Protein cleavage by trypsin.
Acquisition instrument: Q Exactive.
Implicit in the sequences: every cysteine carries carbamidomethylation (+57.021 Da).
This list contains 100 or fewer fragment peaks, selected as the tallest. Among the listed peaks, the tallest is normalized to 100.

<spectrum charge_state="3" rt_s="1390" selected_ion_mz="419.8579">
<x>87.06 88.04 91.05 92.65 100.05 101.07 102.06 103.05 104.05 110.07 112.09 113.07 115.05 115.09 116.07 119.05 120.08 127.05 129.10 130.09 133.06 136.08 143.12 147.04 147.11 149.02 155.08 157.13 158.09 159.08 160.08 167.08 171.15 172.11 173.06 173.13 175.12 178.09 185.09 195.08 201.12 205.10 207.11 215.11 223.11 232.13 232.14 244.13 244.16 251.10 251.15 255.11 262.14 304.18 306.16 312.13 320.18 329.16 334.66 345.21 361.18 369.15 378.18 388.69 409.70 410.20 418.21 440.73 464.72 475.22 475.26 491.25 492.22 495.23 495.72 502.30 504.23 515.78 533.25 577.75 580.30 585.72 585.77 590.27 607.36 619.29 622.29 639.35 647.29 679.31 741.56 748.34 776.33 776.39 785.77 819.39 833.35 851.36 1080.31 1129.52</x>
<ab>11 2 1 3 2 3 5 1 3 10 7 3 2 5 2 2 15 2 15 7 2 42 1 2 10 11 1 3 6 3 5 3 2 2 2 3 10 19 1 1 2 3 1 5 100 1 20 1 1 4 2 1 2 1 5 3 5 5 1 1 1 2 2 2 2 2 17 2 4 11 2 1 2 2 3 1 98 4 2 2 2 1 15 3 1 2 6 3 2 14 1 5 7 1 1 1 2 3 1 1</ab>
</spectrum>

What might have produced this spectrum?
SYGDRGFGGEGR
Match confidence: very strong, 99%
Other candidates: nothing close

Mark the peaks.
a2 (223.11), y10 2+ (504.23), Y immonium (136.08), y2 (232.14), F immonium (120.08), y11 2+ (585.77), y7 (679.31), internal GG-CO (87.06), y5 (475.22), y1 (175.12), R-NH3 immonium (112.09), y6 (622.29), y1-NH3 (158.09), E immonium (102.06), y2-NH3 (215.11), internal GDR (329.16), b2 (251.10), y10-NH3 2+ (495.72), internal GF (205.10), D immonium (88.04), internal GD (173.06), internal YGDR (492.22), y10-H2O 2+ (495.23), y8-NH3 2+ (409.70), internal GG (115.05), y3 (361.18)